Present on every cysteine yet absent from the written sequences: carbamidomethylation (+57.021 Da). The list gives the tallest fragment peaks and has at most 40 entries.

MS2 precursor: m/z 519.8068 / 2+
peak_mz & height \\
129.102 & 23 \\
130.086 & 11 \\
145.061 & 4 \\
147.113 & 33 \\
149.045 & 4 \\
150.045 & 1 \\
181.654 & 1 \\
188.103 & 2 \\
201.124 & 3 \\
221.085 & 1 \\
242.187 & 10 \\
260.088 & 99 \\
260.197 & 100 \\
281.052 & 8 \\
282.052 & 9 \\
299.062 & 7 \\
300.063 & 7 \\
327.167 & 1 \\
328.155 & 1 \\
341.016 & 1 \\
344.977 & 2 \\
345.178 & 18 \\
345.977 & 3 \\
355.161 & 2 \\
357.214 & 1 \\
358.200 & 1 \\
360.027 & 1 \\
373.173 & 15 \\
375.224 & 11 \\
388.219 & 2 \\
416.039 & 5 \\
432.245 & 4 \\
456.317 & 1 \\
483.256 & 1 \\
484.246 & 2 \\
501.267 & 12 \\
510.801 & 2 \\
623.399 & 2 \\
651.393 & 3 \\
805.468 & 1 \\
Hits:
1. QVRPVAPGSK (prob. 90%)
Modified residues: none; Error: +0.8 ppm; Bond coverage: 3 of 9; Source protein: L-cysteine:1D-myo-inositol 2-amino-2-deoxy-alpha-D-glucopyranoside ligase (mshC, P9WJM9); Species: Mycobacterium tuberculosis; Observed mass: 1037.599 Da; Stretches of unproven order: Q1-A6, P7-G8
Annotation:
y1-H2O: 129.10
y1-NH3: 130.09
y1: 147.11
y4: 388.22
precursor-H2O++: 510.80
a6: 623.40
b6: 651.39
b8: 805.47

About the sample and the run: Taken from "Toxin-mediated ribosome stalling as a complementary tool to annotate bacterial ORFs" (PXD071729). Sample species: Mycobacterium tuberculosis H37Rv. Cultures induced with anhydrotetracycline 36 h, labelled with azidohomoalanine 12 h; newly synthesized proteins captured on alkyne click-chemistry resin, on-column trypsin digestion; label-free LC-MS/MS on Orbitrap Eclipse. The proteins underwent trypsin digestion. Recorded on Orbitrap Eclipse.